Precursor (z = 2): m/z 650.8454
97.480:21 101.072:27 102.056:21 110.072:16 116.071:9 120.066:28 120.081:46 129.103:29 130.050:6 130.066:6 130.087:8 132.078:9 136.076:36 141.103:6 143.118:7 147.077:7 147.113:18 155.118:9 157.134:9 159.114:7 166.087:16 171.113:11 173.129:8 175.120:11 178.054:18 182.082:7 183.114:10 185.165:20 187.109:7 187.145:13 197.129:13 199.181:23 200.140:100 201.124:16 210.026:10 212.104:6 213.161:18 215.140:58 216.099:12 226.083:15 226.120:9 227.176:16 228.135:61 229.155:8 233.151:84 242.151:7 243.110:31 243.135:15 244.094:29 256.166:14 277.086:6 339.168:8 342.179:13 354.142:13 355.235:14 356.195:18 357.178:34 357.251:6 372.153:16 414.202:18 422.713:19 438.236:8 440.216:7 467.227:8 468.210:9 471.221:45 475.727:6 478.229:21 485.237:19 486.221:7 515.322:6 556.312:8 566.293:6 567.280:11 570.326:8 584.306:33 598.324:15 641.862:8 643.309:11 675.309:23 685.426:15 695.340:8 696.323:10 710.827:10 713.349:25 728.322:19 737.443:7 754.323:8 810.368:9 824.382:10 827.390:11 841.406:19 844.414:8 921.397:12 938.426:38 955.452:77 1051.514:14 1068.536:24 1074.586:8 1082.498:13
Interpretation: NINEIENQILT
ID confidence: 99%
Modifications: none | Molecular formula: C55H93N15O21 | Share of listed intensity explained: 48% | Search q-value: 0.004 | Specificity: one end was not made by the enzyme
Fragment ions: 101.072: imm Q | 102.056: y1-H2O | 120.066: y1 | 200.140: a2 | 215.140: y2-H2O | 228.135: b2 | 233.151: y2 | 339.168: internal INE-H2O | 342.179: b3 | 354.142: internal ENQ-H2O | 355.235: internal QIL | 356.195: internal NQI | 357.178: internal INE | 372.153: internal ENQ | 471.221: b4 | 485.237: internal IENQ | 486.221: internal NEIE | 556.312: a5 | 566.293: b5-H2O | 567.280: b5-NH3 | 570.326: y5-H2O | 584.306: b5 | 695.340: b6-H2O | 696.323: b6-NH3 | 713.349: b6 | 810.368: b7-NH3 | 827.390: b7 | 938.426: b8-NH3 | 955.452: b8 | 1051.514: b9-NH3 | 1068.536: b9

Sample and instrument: Peptides were generated by digestion with trypsin. The peptide ions were fragmented by HCD; the mass spectrometer was Q Exactive.